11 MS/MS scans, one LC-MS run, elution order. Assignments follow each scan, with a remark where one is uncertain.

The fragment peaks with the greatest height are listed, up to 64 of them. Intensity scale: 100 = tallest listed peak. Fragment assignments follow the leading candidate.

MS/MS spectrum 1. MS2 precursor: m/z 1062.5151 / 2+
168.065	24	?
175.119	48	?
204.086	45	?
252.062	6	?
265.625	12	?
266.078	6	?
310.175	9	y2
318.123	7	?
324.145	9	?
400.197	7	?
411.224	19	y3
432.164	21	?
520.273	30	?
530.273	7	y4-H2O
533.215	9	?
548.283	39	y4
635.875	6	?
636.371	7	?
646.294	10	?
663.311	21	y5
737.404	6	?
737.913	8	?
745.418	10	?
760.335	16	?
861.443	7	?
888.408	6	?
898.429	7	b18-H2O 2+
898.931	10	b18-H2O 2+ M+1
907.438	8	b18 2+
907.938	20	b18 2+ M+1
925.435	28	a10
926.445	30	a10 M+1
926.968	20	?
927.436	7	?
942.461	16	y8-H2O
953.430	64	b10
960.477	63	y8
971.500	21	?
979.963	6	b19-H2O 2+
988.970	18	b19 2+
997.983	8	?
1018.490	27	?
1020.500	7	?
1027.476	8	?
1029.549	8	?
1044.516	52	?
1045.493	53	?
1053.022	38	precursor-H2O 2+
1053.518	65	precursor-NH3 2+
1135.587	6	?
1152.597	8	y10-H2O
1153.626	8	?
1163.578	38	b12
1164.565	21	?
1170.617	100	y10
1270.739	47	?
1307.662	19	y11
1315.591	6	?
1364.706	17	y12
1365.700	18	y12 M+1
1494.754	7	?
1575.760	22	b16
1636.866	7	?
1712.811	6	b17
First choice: AAETGSLEGHPLPSIDHTYK picked at isotope +1
Reliability: probable
Mods: none
Calculated mass: 2122.0331 Da
From protein: Aldehyde dehydrogenase domain-containing protein (NEMVEDRAFT_v1g235302, A7SDD6)
Organism: Nematostella vectensis

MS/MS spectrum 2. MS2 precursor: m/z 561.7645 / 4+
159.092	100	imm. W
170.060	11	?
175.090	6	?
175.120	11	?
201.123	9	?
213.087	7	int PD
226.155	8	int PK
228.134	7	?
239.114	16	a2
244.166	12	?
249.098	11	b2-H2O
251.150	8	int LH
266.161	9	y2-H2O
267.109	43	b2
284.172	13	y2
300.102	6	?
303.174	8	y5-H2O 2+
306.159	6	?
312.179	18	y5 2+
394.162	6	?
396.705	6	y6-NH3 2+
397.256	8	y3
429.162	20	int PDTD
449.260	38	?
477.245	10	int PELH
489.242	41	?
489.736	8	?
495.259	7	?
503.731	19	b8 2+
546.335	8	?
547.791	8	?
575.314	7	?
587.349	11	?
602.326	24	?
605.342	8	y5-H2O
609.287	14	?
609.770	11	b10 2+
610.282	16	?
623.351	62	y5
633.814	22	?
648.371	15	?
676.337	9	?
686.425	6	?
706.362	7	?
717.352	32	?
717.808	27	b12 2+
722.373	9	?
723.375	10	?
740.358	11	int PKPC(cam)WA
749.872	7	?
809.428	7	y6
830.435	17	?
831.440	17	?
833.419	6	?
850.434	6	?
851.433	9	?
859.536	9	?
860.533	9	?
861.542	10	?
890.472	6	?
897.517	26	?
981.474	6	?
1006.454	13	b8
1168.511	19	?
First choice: HEPKPC(cam)WAPDTDWPELHK picked at isotope +1
Reliability: probable
Mods: carbamidomethylation on C6
Calculated mass: 2242.0266 Da
From protein: Hexosyltransferase (NEMVEDRAFT_v1g243504, A7S848)
Organism: Nematostella vectensis

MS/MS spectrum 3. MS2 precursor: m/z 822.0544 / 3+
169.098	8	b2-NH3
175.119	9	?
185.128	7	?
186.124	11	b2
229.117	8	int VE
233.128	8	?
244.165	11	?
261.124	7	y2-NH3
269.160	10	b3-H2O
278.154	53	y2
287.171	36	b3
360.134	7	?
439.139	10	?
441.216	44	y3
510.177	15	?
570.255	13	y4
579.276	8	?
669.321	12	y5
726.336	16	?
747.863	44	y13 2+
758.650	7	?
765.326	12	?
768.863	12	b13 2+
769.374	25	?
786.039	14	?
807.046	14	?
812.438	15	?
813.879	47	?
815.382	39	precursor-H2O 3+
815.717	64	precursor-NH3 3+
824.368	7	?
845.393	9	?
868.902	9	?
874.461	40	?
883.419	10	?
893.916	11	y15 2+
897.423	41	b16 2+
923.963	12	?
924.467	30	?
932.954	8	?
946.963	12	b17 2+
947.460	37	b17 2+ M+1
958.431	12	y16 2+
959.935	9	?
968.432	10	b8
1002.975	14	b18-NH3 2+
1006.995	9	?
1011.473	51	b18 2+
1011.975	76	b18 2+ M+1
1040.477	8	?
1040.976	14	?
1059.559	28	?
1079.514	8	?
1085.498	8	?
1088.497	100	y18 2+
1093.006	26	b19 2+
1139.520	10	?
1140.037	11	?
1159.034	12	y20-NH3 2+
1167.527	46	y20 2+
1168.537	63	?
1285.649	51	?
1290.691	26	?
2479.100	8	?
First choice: KGTPYEYEGPREESGIVEYMK picked at isotope +2
Reliability: confident
Mods: none
Calculated mass: 2461.1471 Da
From protein: Protein disulfide-isomerase (NEMVEDRAFT_v1g193399, A7STM8)
Organism: Nematostella vectensis

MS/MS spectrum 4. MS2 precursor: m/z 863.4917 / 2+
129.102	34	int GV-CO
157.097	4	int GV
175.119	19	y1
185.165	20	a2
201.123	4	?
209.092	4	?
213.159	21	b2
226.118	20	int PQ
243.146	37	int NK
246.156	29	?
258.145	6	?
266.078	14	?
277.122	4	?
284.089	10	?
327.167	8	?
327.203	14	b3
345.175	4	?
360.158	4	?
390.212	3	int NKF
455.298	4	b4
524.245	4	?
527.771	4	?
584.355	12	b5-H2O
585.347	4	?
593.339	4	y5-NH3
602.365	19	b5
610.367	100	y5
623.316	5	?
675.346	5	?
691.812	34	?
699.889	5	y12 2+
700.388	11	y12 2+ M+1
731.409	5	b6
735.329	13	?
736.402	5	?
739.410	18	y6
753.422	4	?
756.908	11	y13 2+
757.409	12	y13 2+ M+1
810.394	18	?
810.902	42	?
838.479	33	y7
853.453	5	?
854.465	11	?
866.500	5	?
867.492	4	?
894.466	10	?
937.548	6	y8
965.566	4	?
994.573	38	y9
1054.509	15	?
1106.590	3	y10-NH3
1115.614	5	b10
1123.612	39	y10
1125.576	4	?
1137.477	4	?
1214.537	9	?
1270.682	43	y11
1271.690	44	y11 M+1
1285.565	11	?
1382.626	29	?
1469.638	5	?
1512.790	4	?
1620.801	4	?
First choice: VINKFEGVVEPPQIR picked at isotope +1
Reliability: confident
Mods: none
Calculated mass: 1723.9621 Da
From protein: Thioredoxin domain-containing protein (NEMVEDRAFT_v1g79012, A7REX0)
Organism: Nematostella vectensis

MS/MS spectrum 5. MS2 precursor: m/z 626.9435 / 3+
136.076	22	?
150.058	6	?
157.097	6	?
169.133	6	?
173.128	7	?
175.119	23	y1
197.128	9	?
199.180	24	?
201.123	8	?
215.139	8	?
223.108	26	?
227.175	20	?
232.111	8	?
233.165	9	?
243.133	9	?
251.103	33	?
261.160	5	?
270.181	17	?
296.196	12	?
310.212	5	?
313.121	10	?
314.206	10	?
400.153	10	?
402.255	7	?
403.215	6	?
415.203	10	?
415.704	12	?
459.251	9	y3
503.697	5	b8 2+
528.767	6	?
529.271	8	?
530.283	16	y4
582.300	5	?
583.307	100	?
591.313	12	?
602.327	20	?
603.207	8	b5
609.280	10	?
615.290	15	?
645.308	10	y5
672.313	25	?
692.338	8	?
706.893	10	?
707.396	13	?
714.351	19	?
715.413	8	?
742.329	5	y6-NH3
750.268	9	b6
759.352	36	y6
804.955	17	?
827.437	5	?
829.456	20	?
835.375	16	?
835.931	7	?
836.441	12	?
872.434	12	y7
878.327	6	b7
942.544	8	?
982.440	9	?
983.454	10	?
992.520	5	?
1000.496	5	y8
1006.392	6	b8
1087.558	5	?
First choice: SC(cam)HSMFQQINDAFHR picked at isotope +1
Reliability: confident
Mods: carbamidomethylation on C2
Calculated mass: 1876.8097 Da
From protein: Enhancer of mRNA-decapping protein 4 C-terminal domain-containing protein (NEMVEDRAFT_v1g220599, A7T0T8)
Organism: Nematostella vectensis

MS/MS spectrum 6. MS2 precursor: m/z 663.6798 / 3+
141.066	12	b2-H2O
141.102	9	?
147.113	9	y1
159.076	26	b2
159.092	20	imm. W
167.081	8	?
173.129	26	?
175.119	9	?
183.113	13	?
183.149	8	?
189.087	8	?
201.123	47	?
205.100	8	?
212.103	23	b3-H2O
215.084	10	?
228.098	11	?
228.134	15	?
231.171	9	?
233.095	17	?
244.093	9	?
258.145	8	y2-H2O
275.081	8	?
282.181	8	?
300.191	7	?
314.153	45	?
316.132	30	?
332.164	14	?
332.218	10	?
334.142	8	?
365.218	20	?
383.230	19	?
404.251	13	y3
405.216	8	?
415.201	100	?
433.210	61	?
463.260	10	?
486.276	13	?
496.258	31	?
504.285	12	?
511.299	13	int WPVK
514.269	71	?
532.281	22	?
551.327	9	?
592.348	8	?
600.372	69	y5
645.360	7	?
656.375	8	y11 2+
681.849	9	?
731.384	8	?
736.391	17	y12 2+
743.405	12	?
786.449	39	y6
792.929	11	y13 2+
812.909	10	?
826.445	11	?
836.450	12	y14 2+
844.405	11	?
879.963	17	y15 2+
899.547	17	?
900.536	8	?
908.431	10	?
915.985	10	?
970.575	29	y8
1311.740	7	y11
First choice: ASASSLC(cam)NNLAIWPVKEK picked at isotope +1
Reliability: confident
Mods: carbamidomethylation on C7
Calculated mass: 1987.0197 Da
From protein: WD repeat-containing protein 54 beta-propeller domain-containing protein (NEMVEDRAFT_v1g166198, A7S438)
Organism: Nematostella vectensis

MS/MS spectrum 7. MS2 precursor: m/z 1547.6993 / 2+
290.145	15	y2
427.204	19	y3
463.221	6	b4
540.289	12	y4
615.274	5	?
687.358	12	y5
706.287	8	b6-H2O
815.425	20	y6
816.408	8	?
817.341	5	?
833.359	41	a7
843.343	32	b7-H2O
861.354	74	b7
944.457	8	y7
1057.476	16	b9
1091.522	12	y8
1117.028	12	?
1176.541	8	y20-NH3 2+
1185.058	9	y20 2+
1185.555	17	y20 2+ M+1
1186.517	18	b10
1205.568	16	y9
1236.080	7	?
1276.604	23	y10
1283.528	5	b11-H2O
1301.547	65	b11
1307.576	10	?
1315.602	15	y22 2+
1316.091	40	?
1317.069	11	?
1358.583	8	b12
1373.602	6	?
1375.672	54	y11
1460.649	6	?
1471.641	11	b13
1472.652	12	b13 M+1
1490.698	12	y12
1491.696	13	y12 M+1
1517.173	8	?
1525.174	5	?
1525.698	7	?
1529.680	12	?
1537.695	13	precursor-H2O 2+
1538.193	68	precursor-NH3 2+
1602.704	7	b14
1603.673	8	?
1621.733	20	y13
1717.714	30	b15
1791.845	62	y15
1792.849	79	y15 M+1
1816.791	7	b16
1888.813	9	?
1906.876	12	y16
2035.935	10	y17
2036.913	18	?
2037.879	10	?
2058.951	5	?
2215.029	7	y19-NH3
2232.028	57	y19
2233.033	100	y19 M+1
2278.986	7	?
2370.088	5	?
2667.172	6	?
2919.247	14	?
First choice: FTVDC(cam)THPVEDGIMDVANFEQFLHDR picked at isotope +2
Reliability: confident
Mods: carbamidomethylation on C5
Calculated mass: 3091.3804 Da
From protein: Large ribosomal subunit protein eL22 (NEMVEDRAFT_v1g124889, A7SNH4)
Organism: Nematostella vectensis

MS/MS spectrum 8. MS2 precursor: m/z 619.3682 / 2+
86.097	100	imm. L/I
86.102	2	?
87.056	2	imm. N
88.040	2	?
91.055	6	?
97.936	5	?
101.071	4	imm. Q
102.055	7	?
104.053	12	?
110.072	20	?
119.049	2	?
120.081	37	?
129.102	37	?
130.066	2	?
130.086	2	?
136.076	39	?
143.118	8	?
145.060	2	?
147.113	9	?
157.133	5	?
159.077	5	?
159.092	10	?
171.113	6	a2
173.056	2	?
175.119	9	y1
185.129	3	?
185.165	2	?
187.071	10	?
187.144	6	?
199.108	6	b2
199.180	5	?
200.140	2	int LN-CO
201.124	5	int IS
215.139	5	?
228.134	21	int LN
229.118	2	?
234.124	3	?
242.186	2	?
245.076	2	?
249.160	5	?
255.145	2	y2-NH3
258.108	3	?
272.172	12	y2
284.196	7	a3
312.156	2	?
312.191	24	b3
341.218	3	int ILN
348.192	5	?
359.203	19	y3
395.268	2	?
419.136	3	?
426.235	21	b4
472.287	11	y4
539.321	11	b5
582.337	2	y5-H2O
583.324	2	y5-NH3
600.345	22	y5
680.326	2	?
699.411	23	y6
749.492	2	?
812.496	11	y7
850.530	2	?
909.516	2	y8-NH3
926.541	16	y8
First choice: (fo)-GILNLVQISPR
Reliability: probable
Mods: formylation on the N-terminus
Calculated mass: 1236.7190 Da
From protein: Vitellogenin (NEMVEDRAFT_v1g205229, A7S177)
Organism: Nematostella vectensis

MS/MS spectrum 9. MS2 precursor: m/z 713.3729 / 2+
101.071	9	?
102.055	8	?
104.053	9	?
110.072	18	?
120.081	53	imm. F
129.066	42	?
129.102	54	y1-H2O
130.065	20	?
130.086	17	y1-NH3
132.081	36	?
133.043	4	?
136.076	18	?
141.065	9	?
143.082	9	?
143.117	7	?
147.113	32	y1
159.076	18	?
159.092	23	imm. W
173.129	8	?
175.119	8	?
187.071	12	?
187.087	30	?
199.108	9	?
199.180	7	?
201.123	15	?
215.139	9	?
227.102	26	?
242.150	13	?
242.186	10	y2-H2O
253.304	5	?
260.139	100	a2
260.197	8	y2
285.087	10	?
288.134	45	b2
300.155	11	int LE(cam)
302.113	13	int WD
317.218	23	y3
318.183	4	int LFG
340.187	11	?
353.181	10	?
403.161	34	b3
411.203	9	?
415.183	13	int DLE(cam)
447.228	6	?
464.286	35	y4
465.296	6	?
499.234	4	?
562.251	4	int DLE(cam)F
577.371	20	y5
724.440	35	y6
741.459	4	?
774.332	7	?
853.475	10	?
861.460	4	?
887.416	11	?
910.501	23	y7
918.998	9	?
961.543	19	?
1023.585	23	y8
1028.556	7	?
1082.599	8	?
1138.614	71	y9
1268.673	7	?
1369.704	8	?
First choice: TWDLE(cam)FLFGIK
Reliability: likely

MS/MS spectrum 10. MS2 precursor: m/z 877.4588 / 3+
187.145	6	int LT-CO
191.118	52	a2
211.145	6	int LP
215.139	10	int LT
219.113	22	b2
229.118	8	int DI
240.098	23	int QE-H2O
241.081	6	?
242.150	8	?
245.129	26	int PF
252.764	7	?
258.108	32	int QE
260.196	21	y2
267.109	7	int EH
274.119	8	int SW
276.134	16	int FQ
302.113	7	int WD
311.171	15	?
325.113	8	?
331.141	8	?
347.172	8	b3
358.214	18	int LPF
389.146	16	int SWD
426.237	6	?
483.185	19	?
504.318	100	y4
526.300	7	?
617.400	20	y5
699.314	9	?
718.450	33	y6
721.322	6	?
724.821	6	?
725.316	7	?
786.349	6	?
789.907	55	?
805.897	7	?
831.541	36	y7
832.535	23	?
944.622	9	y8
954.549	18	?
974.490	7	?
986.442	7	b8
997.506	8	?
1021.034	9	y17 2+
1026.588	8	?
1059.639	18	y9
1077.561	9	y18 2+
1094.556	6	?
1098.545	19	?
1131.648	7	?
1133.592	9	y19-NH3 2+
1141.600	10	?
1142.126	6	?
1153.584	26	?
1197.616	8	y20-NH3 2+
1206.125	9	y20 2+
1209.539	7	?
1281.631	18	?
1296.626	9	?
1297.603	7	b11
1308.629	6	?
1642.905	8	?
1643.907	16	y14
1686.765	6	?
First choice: AFQELMEHPN(deam)VSWDILTLPFIK picked at isotope +1
Reliability: possible
Competing matches: AFQELMEHPNVSWDILTLPFIK picked at isotope +2 (unlikely)
From protein: ELMO domain-containing protein (NEMVEDRAFT_v1g171873, A7SLG8)
Organism: Nematostella vectensis

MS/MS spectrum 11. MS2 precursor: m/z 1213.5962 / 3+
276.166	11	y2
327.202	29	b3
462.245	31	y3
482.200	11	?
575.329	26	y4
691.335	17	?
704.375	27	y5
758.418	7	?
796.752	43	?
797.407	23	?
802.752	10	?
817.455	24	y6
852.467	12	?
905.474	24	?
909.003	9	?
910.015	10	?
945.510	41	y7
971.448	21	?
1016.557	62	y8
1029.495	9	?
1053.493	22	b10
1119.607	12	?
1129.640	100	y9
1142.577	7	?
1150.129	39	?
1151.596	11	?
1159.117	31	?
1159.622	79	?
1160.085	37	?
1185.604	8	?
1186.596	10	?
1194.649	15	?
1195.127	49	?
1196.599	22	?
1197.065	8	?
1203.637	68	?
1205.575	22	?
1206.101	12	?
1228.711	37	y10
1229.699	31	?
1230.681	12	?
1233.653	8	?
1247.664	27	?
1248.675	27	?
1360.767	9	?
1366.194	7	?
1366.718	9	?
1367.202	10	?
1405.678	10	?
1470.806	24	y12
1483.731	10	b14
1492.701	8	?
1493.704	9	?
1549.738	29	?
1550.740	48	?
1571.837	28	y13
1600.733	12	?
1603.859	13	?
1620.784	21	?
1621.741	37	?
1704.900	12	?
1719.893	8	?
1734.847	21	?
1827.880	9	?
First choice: LVNLGC(cam)AMGHPSFVM(ox)SNSFTNQVLAQIELWTR picked at isotope +2
Reliability: likely
Competing matches: LVNLGC(cam)AMGHPSFVM(ox)SN(deam)SFTNQVLAQIELWTR picked at isotope +1 (unlikely)
From protein: Adenosylhomocysteinase (NEMVEDRAFT_v1g234207, A7RME1)
Organism: Nematostella vectensis

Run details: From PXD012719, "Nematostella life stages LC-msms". This one is from Nematostella vectensis. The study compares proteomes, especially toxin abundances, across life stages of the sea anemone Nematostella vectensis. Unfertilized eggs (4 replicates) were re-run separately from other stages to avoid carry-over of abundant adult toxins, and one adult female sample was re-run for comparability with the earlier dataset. The digest was prepared with trypsin. Note that the data were acquired on Q Exactive with HCD fragmentation.